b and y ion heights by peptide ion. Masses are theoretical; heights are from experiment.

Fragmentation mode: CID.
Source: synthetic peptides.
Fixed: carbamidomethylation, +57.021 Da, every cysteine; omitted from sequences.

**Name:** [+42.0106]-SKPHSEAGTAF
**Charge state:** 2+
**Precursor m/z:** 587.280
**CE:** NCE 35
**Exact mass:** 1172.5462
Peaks
166.086 [40] <y1>
237.123 [290] <y2>
258.145 [50] <b2>
338.171 [40] <y3>
354.669 [40] <b6(2+)>
355.198 [20] <b3>
390.188 [30] <b7(2+)>
395.193 [40] <y4>
410.185 [40] <y8(2+)>
418.698 [70] <b8(2+)>
458.712 [20] <y9(2+)>
466.230 [240] <y5>
469.222 [210] <b9(2+)>
492.257 [400] <b4>
504.741 [999] <b10(2+)>
522.759 [170] <y10(2+)>
579.289 [40] <b5>
595.272 [40] <y6>
682.304 [200] <y7>
708.331 [290] <b6>
779.368 [350] <b7>
819.363 [70] <y8>
836.390 [180] <b8>
916.416 [789] <y9>
937.437 [589] <b9>
1008.474 [310] <b10>
1044.511 [20] <y10>
$$$$

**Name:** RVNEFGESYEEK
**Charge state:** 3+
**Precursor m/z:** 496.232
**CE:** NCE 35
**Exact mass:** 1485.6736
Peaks
147.113 [30] <y1>
185.614 [10] <b3(2+)>
250.135 [30] <b4(2+)>
256.177 [30] <b2>
276.155 [90] <y2>
284.634 [40] <y4(2+)>
323.669 [500] <b5(2+)>
328.150 [210] <y5(2+)>
352.180 [440] <b6(2+)>
370.220 [170] <b3>
392.672 [120] <y6(2+)>
405.198 [150] <y3>
416.701 [579] <b7(2+)>
421.182 [390] <y7(2+)>
460.217 [440] <b8(2+)>
499.262 [230] <b4>
541.749 [90] <b9(2+)>
559.238 [10] <y9(2+)>
568.261 [330] <y4>
606.270 [140] <b10(2+)>
646.331 [500] <b5>
655.293 [949] <y5>
670.791 [140] <b11(2+)>
703.352 [220] <b6>
784.336 [240] <y6>
832.395 [120] <b7>
841.357 [999] <y7>
919.427 [20] <b8>
988.426 [20] <y8>
$$$$

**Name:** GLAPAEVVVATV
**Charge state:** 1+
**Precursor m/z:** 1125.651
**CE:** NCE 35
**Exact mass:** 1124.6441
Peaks
539.282 [80] <b6>
638.351 [160] <b7>
737.419 [450] <b8>
836.488 [909] <b9>
884.509 [130] <y9>
907.525 [999] <b10>
955.546 [40] <y10>
1008.572 [939] <b11>
$$$$

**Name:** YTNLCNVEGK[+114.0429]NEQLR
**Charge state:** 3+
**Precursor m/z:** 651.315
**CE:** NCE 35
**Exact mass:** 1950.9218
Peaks
265.118 [60] <b2>
288.203 [20] <y2>
379.161 [40] <b3>
416.262 [40] <y3>
451.246 [30] <y6(2+)>
479.757 [120] <y7(2+)>
492.245 [40] <b4>
544.278 [60] <y8(2+)>
545.304 [50] <y4>
593.812 [60] <y9(2+)>
659.347 [80] <y5>
730.849 [260] <y11(2+)>
766.319 [20] <b6>
768.841 [10] <b12(2+)>
787.391 [120] <y12(2+)>
844.413 [999] <y13(2+)>
865.387 [20] <b7>
889.412 [10] <b14(2+)>
894.937 [100] <y14(2+)>
901.485 [50] <y6>
958.506 [50] <y7>
994.430 [20] <b8>
1087.549 [30] <y8>
$$$$

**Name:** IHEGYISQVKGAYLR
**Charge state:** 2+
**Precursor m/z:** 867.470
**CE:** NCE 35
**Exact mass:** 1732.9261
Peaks
251.150 [110] <b2>
288.203 [30] <y2>
380.193 [220] <b3>
437.214 [50] <b4>
451.266 [110] <y3>
511.293 [20] <y9(2+)>
522.303 [80] <y4>
567.835 [20] <y10(2+)>
579.325 [629] <y5>
600.278 [330] <b5>
649.367 [20] <y11(2+)>
677.878 [160] <y12(2+)>
707.420 [470] <y6>
713.362 [470] <b6>
742.399 [999] <y13(2+)>
780.414 [20] <b14(2+)>
800.394 [80] <b7>
806.488 [270] <y7>
810.928 [929] <y14(2+)>
928.452 [140] <b8>
934.547 [220] <y8>
1021.579 [969] <y9>
1027.521 [410] <b9>
1134.663 [549] <y10>
1155.616 [230] <b10>
1212.637 [40] <b11>
1283.674 [110] <b12>
1297.726 [130] <y11>
1354.748 [519] <y12>
1446.738 [50] <b13>
1483.790 [470] <y13>
1559.822 [70] <b14>
$$$$

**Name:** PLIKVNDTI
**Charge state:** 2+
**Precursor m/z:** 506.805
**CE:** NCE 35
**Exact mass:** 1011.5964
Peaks
211.144 [390] <b2>
233.150 [103] <y2>
276.199 [11] <b5(2+)>
324.228 [184] <b3>
333.221 [23] <b6(2+)>
348.177 [23] <y3>
390.734 [103] <b7(2+)>
441.258 [999] <b8(2+)>
452.323 [57] <b4>
458.279 [11] <y8(2+)>
462.219 [46] <y4>
551.392 [92] <b5>
561.288 [46] <y5>
665.434 [103] <b6>
689.383 [253] <y6>
780.461 [195] <b7>
802.467 [941] <y7>
881.509 [344] <b8>
915.551 [126] <y8>
$$$$

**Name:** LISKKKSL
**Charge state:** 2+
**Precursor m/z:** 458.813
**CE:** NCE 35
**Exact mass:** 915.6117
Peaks
219.134 [90] <y2>
227.175 [200] <b2>
314.207 [40] <b3>
345.729 [569] <y6(2+)>
347.229 [70] <y3>
349.750 [290] <b6(2+)>
393.266 [300] <b7(2+)>
402.271 [679] <y7(2+)>
442.302 [80] <b4>
475.324 [120] <y4>
570.397 [100] <b5>
603.419 [60] <y5>
690.451 [999] <y6>
698.492 [120] <b6>
785.524 [40] <b7>
803.535 [50] <y7>
$$$$

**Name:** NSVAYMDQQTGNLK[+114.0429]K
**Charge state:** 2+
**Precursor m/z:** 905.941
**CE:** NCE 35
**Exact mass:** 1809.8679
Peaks
301.151 [200] <b3>
372.188 [170] <b4>
389.251 [230] <y2>
451.756 [10] <y7(2+)>
502.335 [150] <y3>
515.786 [30] <y8(2+)>
535.251 [110] <b5>
573.299 [70] <y9(2+)>
616.378 [180] <y4>
638.819 [90] <y10(2+)>
666.292 [110] <b6>
673.399 [470] <y5>
720.351 [370] <y11(2+)>
755.870 [759] <y12(2+)>
774.447 [769] <y6>
781.319 [280] <b7>
805.404 [500] <y13(2+)>
832.888 [230] <b14(2+)>
848.920 [949] <y14(2+)>
909.377 [30] <b8>
1030.564 [529] <y8>
1037.436 [210] <b9>
1138.483 [150] <b10>
1145.591 [999] <y9>
1195.505 [40] <b11>
1276.631 [999] <y10>
1309.548 [100] <b12>
1422.632 [340] <b13>
1439.695 [749] <y11>
1510.732 [410] <y12>
1609.800 [20] <y13>
1664.770 [180] <b14>
$$$$

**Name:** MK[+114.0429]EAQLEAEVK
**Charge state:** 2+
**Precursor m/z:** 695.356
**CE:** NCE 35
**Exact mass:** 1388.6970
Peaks
246.181 [110] <y2>
288.155 [10] <y5(2+)>
374.186 [240] <b2>
375.224 [60] <y3>
446.261 [220] <y4>
472.729 [10] <b7(2+)>
503.228 [280] <b3>
508.247 [40] <b8(2+)>
572.769 [60] <b9(2+)>
574.265 [100] <b4>
575.304 [200] <y5>
622.303 [20] <b10(2+)>
629.836 [300] <y10(2+)>
688.388 [150] <y6>
702.324 [30] <b5>
815.408 [120] <b6>
816.446 [220] <y7>
887.483 [500] <y8>
944.451 [140] <b7>
1015.488 [70] <b8>
1016.526 [999] <y9>
1144.530 [170] <b9>
1243.599 [120] <b10>
1258.664 [20] <y10>
$$$$

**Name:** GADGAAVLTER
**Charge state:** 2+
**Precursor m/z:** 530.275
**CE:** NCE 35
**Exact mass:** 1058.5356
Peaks
244.093 [70] <b3>
301.114 [60] <b4>
304.162 [50] <y2>
309.184 [20] <y5(2+)>
372.151 [220] <b5>
380.222 [50] <y7(2+)>
405.209 [330] <y3>
408.732 [20] <y8(2+)>
443.188 [170] <b6>
466.246 [450] <y9(2+)>
501.764 [80] <y10(2+)>
518.293 [999] <y4>
542.257 [210] <b7>
617.362 [749] <y5>
655.341 [110] <b8>
688.399 [819] <y6>
756.389 [40] <b9>
759.436 [220] <y7>
816.457 [50] <y8>
931.484 [130] <y9>
$$$$